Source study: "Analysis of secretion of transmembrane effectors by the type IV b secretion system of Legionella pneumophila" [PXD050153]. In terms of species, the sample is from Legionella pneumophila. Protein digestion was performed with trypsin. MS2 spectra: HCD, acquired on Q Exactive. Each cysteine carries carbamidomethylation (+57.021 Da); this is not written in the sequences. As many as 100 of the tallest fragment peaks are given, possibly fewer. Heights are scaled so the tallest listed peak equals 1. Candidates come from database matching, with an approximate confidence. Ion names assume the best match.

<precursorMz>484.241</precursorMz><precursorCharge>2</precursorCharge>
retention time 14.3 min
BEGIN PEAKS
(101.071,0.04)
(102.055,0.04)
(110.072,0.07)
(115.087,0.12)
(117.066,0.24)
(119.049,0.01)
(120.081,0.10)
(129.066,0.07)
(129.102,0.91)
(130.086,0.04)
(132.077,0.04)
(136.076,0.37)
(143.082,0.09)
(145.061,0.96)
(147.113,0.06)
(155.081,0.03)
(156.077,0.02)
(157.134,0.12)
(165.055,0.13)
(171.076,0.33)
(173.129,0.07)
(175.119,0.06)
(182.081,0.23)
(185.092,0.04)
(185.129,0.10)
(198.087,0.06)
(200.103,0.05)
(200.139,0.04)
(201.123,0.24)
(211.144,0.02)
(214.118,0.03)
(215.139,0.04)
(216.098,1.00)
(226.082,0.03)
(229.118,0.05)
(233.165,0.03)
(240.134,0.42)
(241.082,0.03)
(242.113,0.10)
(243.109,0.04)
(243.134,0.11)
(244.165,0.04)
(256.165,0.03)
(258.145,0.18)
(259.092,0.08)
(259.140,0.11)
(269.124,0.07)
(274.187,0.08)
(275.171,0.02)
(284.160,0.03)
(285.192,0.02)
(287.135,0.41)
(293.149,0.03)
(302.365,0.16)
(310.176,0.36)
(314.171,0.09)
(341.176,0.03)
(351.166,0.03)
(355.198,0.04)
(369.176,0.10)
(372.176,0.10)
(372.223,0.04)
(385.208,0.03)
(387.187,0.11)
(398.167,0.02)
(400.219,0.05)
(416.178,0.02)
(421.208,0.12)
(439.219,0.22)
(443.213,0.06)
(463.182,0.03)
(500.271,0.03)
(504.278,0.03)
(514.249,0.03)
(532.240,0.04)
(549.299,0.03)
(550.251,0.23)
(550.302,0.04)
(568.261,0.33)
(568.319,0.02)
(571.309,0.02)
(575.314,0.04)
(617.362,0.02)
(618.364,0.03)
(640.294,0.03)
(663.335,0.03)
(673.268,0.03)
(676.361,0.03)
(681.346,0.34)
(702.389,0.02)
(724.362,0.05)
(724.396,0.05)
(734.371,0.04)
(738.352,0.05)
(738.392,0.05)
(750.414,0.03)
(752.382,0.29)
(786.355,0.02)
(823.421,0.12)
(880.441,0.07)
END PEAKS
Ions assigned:
- 182.081: y1 +Y
- 310.176: y2 +K
- 439.219: y3 +E
- 568.261: y4 +E
- 681.346: y5 +I
- 341.176: y5++
- 752.382: y6 +A
- 823.421: y7 +A
- 880.441: y8 +G
- 145.061: b2 +SG
- 216.098: b3 +A
- 287.135: b4 +A
- 400.219: b5 +I
- 293.149: y2-NH3
- 421.208: y3-H2O
- 550.251: y4-H2O
- 663.335: y5-H2O
- 734.371: y6-H2O
- 198.087: b3-H2O
- 269.124: b4-H2O
- 640.294: b7-H2O
- 117.066: a2
- 259.140: a4
- 372.223: a5
- 101.071: int. GA-CO
- 115.087: int. AA-CO
- 129.066: int. GA
- 143.082: int. AA
- 157.134: int. AI-CO
- 185.129: int. AI
- 200.103: int. GAA
- 215.139: int. IE-CO
- 240.134: int. EK-H2O
- 241.082: int. EE-H2O
- 243.134: int. IE
- 256.165: int. AAI
- 258.145: int. EK
- 259.092: int. EE
- 314.171: int. AIE
- 369.176: int. EEK-H2O
- 372.176: int. IEE
- 385.208: int. AAIE
- 387.187: int. EEK
- 443.213: int. AIEE
- 500.271: int. IEEK
- 102.055: imm. E
- 136.076: imm. Y
Best candidate: SGAAIEEKY - 99%
Modifications: none
Monoisotopic mass: 966.4658 Da
Intensity explained: 68%
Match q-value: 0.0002
Protein match: UPF0422 protein lpg2959 (lpg2959, Q5ZRC3)
Protein positions: 79-87
Termini: one end was not made by the enzyme
Order not shown by the fragments: none